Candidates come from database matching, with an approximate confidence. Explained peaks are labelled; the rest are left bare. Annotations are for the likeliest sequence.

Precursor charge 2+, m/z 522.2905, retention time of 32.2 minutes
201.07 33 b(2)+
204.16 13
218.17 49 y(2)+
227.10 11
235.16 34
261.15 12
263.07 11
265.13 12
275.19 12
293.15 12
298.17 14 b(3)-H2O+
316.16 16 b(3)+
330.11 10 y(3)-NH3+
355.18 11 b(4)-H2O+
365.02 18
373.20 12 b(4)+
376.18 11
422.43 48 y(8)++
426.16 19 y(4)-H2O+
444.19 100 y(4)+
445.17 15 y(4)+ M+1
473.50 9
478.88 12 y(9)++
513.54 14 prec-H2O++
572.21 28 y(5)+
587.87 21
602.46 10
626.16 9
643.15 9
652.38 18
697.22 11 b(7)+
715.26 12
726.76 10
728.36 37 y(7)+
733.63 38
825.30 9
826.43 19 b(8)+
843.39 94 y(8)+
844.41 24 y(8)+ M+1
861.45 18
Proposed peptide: SIDGVKPEAK, 0.99
PTMs: none; Formula: C45H78N12O16; Monoisotopic mass: 1042.5659 Da; Mass error: +0.5 ppm; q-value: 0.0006; Protein: Phosphate-binding protein PstS (pstS, P46338); Protein positions: 227-236; Taxon: Bacillus subtilis; Measured neutral mass: 1042.566 Da; Termini: one end was not made by the enzyme

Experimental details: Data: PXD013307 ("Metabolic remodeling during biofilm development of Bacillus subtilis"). Source species: Bacillus subtilis subsp. subtilis NCIB 3610 = ATCC 6051 = DSM 10. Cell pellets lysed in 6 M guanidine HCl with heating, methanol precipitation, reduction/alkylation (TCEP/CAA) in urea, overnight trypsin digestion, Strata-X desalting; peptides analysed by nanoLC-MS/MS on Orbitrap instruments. The sample: strain: NCIB 3610; material: pellicle biofilm cells; time: 28 h. The digesting enzyme was trypsin. Spectra were acquired by HCD fragmentation. Expect fragment mass errors of up to 0.5 m/z.